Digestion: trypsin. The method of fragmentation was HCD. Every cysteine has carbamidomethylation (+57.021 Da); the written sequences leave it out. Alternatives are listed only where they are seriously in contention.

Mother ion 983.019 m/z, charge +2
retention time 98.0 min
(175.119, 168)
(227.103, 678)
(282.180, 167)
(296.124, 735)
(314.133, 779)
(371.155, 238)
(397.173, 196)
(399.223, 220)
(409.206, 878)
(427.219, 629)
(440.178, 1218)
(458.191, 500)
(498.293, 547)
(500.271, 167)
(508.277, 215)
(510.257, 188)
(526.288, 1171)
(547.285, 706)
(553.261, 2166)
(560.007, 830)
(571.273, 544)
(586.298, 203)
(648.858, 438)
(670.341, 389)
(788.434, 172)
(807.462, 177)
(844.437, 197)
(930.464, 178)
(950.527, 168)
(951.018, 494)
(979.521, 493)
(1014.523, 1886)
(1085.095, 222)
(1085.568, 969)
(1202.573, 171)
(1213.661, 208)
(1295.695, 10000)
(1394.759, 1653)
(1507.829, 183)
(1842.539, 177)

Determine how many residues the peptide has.
Residue count: 18.

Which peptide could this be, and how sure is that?
  [+43.0058]-TPESIVPIAPELQPSTSR, probability 0.99

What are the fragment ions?
| m/z | ion |
|---|---|
| 175.119 | y1 |
| 227.103 | internal PE |
| 282.180 | internal PIA |
| 296.124 | internal PES-H2O |
| 314.133 | internal PES |
| 371.155 | b3 |
| 427.219 | internal PESI |
| 440.178 | b4-H2O |
| 458.191 | b4 |
| 508.277 | internal PIAPE |
| 526.288 | internal PESIV |
| 547.285 | y5 |
| 553.261 | b5-H2O |
| 571.273 | b5 |
| 670.341 | b6 |
| 788.434 | y7 |
| 1014.523 | y9 |
| 1085.568 | y10 |
| 1295.695 | y12 |
| 1394.759 | y13 |
| 1507.829 | y14 |

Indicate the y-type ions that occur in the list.
y1, y5, y7, y9, y10, y12, y13 and y14.

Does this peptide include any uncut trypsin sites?
No.

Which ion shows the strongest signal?
You are looking at y12 at m/z 1295.695, which corresponds to the last 12 residues (PIAPELQPSTSR), charge 1+.

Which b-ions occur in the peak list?
b3, b4, b5 and b6.